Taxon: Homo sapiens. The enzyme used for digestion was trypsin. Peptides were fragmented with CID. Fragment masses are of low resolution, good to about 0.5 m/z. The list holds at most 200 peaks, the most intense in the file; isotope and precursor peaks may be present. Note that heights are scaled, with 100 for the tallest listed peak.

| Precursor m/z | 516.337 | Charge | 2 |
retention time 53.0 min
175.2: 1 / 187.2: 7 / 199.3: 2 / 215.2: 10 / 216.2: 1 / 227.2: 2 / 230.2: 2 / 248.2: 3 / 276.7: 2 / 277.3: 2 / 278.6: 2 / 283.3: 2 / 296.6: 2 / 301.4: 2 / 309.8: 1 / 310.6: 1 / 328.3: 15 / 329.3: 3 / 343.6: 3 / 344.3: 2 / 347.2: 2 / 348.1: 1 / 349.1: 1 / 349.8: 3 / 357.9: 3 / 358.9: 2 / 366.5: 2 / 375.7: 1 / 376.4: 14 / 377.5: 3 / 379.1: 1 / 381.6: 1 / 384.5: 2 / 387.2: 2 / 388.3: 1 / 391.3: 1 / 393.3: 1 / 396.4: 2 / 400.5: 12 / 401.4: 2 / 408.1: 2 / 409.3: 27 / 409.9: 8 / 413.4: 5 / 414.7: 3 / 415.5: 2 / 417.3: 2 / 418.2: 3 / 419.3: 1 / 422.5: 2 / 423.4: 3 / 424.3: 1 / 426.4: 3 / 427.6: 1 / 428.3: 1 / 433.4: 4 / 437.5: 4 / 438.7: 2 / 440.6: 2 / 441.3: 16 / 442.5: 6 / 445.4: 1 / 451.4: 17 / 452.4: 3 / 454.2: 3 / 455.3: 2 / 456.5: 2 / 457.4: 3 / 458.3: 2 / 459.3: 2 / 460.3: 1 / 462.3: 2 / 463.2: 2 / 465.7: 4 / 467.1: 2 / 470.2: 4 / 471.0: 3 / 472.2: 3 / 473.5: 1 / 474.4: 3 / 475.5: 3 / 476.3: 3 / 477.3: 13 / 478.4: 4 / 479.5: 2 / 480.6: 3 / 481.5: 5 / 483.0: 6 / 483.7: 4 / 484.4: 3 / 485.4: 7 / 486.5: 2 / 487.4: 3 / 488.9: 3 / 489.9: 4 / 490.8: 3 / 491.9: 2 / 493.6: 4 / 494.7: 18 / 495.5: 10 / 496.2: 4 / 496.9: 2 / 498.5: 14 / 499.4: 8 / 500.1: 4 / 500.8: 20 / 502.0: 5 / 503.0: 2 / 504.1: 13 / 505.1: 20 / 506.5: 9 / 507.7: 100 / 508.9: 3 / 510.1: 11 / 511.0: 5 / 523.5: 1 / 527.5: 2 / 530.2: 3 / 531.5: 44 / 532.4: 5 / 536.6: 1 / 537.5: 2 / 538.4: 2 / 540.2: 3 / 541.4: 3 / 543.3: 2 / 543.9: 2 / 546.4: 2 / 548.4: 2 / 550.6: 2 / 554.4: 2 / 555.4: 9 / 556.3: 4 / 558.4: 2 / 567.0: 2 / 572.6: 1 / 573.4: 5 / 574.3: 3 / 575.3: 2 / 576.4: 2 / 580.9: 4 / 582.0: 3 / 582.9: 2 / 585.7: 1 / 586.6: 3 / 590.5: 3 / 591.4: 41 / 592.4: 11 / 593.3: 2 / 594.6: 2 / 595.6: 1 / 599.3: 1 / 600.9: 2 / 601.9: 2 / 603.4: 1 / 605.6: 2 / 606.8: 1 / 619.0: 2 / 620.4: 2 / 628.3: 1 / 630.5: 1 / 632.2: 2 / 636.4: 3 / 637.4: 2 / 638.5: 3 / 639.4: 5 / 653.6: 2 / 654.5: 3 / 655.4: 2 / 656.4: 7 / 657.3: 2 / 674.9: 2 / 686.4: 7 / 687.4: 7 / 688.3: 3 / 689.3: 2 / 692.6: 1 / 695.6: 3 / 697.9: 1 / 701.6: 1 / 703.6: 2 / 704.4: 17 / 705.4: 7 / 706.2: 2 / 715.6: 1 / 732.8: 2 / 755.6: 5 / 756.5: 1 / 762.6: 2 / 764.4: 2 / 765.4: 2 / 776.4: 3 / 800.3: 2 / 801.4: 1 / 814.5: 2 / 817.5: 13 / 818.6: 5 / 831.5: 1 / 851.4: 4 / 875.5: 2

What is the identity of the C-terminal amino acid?
K (lysine).

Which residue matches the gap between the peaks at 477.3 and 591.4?
The residue matching the gap of 114.1 is asparagine (N), residue mass 114.0.

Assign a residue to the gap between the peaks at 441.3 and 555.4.
The match is asparagine (N): gap 114.1, residue mass 114.0.

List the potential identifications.
TILLNTK[+229.1629] - high, 99%

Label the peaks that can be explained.
187.2 = a2, 215.2 = b2, 328.3 = b3, 376.4 = y1, 377.5 = y1 13C, 400.5 = y5-H2O^2, 409.3 = y5^2, 441.3 = b4, 442.5 = b4 13C, 477.3 = y2, 478.4 = y2 13C, 507.7 = precursor-H2O^2, 555.4 = b5, 556.3 = b5 13C, 591.4 = y3, 592.4 = y3 13C, 639.4 = b6-NH3, 656.4 = b6, 657.3 = b6 13C, 704.4 = y4, 705.4 = y4 13C, 817.5 = y5, 818.6 = y5 13C

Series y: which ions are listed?
y1, y2, y3, y4 and y5.

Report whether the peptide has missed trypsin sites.
None present.

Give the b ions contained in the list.
b2, b3, b4, b5 and b6.

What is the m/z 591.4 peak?
The signal at m/z 591.4 corresponds to y3, namely the last 3 residues (NTK), charge 1+.